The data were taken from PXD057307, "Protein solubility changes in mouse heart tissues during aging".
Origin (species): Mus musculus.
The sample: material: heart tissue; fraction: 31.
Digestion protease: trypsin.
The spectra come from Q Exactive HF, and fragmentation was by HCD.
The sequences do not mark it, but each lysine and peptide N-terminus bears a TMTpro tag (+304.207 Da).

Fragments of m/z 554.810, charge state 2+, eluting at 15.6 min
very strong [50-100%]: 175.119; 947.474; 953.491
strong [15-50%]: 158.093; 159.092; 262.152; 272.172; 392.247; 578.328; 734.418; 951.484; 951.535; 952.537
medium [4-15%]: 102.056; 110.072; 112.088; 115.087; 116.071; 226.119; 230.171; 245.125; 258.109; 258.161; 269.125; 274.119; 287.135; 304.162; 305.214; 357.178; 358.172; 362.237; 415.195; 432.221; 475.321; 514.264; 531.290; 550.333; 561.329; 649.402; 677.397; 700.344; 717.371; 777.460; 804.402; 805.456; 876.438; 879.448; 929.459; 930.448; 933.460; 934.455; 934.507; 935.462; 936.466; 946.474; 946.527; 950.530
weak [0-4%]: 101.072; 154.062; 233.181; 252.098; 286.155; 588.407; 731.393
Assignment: SWVGAER
Est. probability: 99%
Other possibilities: none
Formula: C43[13C]7H78N12[15N]2O14; Theoretical neutral mass: 1107.5997 Da; Intensity explained: 43%; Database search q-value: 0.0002; Organism: Mus musculus; Neutral mass: 1107.605 Da
Explained peaks:
- y1, 175.119
- y2, 304.162
- y4, 432.221
- y5, 531.290
- y6, 717.371
- b1, 392.247
- b2, 578.328
- b3, 677.397
- b4, 734.418
- b5, 805.456
- b6, 934.507
- y1-NH3, 158.093
- y2-H2O, 286.155
- y2-NH3, 287.135
- y3-NH3, 358.172
- y4-NH3, 415.195
- y5-NH3, 514.264
- y6-NH3, 700.344
- a2, 550.333
- a3, 649.402
- a5, 777.460
- internal GAE, 258.109
- internal VGAE, 357.178
- immonium E, 102.056
- immonium R-NH3, 112.088
- immonium W, 159.092
- whole tag, 305.214